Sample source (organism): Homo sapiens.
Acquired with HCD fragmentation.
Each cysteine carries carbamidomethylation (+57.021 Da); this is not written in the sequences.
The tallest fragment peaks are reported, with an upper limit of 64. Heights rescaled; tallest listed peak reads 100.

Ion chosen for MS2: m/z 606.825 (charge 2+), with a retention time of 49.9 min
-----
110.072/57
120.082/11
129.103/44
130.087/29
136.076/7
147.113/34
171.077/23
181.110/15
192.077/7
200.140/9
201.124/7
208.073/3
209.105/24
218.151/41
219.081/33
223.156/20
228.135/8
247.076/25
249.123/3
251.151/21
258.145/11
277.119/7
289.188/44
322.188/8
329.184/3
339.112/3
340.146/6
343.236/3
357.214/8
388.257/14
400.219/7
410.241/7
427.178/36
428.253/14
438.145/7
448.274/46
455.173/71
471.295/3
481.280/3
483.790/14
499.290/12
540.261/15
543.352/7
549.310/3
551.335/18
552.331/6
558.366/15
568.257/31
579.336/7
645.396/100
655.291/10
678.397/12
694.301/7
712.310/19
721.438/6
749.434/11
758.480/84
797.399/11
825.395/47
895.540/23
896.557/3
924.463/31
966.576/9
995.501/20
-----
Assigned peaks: y1 (147.11); y2 (218.15); y3 (289.19); y4 (388.26); y6 (558.37); y7 (645.40); y8 (758.48); y9 (895.54); y9^2 (448.27); y10 (966.58); y10^2 (483.79); y11^2 (549.31); b2 (247.08); b4 (455.17); b5 (568.26); b6 (655.29); b7 (712.31); b8 (825.40); b9 (924.46); b10 (995.50); y1-H2O (129.10); y1-NH3 (130.09); y2-H2O (200.14); y2-NH3 (201.12); b7-H2O (694.30); a2 (219.08); a4 (427.18); a5 (540.26); a8 (797.40); int. AH-CO (181.11); int. AH (209.11); int. HI-CO (223.16); int. HI (251.15); int. ISG (258.15); int. AHI (322.19); int. MAH (340.15); int. SGLV (357.21); immonium H (110.07)
Top candidate: DMAHISGLVAAK
ID confidence: secure, 99%
Backbone bonds with an ion: 11 of 11 | Protein match: Serine hydroxymethyltransferase, mitochondrial (SHMT2, P34897) | Location: 251-262 | Neutral mass: 1211.635 Da | Residues the ladder does not order: none